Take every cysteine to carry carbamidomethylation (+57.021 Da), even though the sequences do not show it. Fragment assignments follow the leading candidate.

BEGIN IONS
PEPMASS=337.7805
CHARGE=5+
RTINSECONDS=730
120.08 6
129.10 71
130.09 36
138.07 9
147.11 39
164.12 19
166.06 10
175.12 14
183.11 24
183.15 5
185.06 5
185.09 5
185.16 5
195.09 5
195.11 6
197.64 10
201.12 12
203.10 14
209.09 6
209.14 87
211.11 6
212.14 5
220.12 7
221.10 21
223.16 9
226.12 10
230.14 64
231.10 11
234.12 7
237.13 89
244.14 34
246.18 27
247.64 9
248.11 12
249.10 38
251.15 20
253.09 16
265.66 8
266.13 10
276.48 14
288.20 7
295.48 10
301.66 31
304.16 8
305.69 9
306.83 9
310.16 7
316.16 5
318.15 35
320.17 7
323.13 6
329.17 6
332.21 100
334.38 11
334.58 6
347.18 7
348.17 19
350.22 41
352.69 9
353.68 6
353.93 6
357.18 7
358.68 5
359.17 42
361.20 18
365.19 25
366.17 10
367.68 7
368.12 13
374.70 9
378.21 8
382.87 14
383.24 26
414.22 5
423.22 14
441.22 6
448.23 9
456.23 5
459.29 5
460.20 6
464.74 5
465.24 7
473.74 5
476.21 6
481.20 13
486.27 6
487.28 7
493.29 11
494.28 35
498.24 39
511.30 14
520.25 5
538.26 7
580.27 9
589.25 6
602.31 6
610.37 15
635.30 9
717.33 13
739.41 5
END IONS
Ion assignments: {"147.11": "y1+ +K", "246.18": "y2+ +V", "383.24": "y3+ +H", "511.30": "y4+ +Q", "610.37": "y5+ +V", "305.69": "y5++", "739.41": "y6+ +E", "237.13": "b2+ +HV", "350.22": "b3+ +L", "487.28": "b4+ +H", "244.14": "b4++", "602.31": "b5+ +D", "301.66": "b5++", "717.33": "b6+ +D", "359.17": "b6++", "423.22": "b7++ +K", "473.74": "b8++ +T", "316.16": "b8+++", "538.26": "b9++ +E", "129.10": "y1-H2O+", "130.09": "y1-NH3+", "493.29": "y4-H2O+", "494.28": "y4-NH3+", "247.64": "y4-NH3++", "361.20": "y6-H2O++", "332.21": "b3-H2O+", "414.22": "b7-H2O++", "464.74": "b8-H2O++", "209.14": "a2+", "459.29": "a4+", "334.38": "precursor-NH3^5", "203.10": "internal TE-CO", "223.16": "internal LH-CO", "231.10": "internal TE", "251.15": "internal LH", "253.09": "internal HD", "266.13": "internal QH", "357.18": "internal EVQ", "365.19": "internal VQH", "366.17": "internal LHD", "368.12": "internal HDD", "481.20": "internal LHDD", "334.58": "precursor-NH3^5 13C"}
Putative peptide: HVLHDDKTEVQHVK
How sure: confident, 99%
Formula: C73H117N23O23 | Precursor mass error: -1.9 ppm | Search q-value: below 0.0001 | Stretches of unproven order: H1-V2

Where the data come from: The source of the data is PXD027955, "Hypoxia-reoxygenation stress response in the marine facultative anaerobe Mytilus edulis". The sample comes from Mytilus edulis. The sample: material: digestive gland mitochondria; extract: phosphoprotein enrichment; treatment: normoxic control. Digestion enzyme: trypsin. Instrument: Q Exactive.